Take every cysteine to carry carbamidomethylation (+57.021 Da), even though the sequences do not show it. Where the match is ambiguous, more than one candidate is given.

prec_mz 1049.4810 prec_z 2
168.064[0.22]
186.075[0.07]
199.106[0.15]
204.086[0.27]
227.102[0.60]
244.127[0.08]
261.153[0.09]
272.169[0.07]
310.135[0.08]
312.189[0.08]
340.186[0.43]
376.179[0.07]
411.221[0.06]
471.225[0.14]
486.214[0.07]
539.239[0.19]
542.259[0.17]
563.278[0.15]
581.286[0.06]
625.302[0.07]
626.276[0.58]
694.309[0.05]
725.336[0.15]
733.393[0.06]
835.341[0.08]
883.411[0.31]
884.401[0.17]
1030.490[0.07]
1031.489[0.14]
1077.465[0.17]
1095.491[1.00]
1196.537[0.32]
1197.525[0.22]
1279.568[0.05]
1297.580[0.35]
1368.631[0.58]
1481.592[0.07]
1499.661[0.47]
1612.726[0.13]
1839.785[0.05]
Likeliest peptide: ASTPEIMATTPDGTVSYDNK
Match confidence: secure, 99%
Formula: C88H140N22O35S
Order not fixed by the main ion series: A1-E5, P11-D12, G13-T14, N19-K20
Peak annotations:
| m/z | ion |
|---|---|
| 199.106 | int(TP) |
| 227.102 | int(PE) |
| 244.127 | y2-NH3 |
| 261.153 | y2 |
| 340.186 | int(PEI) |
| 376.179 | y3 |
| 471.225 | int(PEIM) |
| 486.214 | b5 |
| 539.239 | y4 |
| 542.259 | int(PEIMA) |
| 581.286 | b6-H2O |
| 626.276 | y5 |
| 725.336 | y6 |
| 883.411 | y8 |
| 884.401 | b9-H2O |
| 1077.465 | y10-H2O |
| 1095.491 | y10 |
| 1196.537 | y11 |
| 1197.525 | b12-H2O |
| 1279.568 | y12-H2O |
| 1297.580 | y12 |
| 1368.631 | y13 |
| 1499.661 | y14 |
| 1612.726 | y15 |

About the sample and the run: Sample organism: Mus musculus. Conditions of this sample: material: whole brain; genotype: wild type (Grb2 fl/fl control). Digestion protease: trypsin. Instrument = Q Exactive Plus; fragmentation = HCD.